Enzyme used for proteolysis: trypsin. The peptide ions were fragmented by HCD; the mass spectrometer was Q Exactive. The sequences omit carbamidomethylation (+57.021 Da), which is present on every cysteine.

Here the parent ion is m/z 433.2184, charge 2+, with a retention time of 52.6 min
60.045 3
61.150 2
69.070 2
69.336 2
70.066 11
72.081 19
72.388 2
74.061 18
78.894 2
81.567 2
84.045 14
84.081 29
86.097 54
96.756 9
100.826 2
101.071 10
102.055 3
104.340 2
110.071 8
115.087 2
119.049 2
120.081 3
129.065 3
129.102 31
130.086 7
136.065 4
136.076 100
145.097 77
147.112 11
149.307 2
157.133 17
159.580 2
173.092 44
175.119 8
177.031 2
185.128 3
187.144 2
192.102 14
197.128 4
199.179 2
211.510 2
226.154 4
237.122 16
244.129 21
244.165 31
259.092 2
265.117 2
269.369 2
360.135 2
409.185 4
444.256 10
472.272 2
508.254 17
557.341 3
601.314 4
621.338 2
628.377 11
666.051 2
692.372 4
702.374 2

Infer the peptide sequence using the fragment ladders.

For the precursor at m/z 433.2184 in charge state 2+, the neutral mass is 864.422 Da.

y ions in order from the C-terminus, measured from water plus a proton (19.018):
y1 147.112: +128.094 = K
y2 244.165: +97.053 = P
y4 472.272: +228.107 = maybe D + L/I, or E + V, or M + P; order not shown
y5 601.314: +129.042 = E
y6 702.374: +101.060 = T
Gap between the last y ion and the whole peptide (MH+): 163.06 = Y

Together the steps give YTE[228.107 Da]PK, with each open stretch written as its mass.

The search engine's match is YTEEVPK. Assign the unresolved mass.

The gap of 228.107 is EV, calculated 228.111.
Peptide mass: 864.423 Da (calculated).

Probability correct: 98%
Fragment matches:
70.066: imm. P
72.081: imm. V
74.061: imm. T
84.045: imm. E-H2O
84.081: imm. K-NH3
102.055: imm. E
129.102: y1-H2O
130.086: y1-NH3
136.076: imm. Y
147.112: y1
226.154: y2-H2O
237.122: a2
244.165: y2
265.117: b2
360.135: internal-TEE
472.272: y4
601.314: y5
702.374: y6
Probable second peptide in the scan: TAAIVM[+15.9949]SR [z=2] - b2 173.092, y1 175.119, b3 244.129, y3 409.185, y4 508.254, y5 621.338, y6 692.372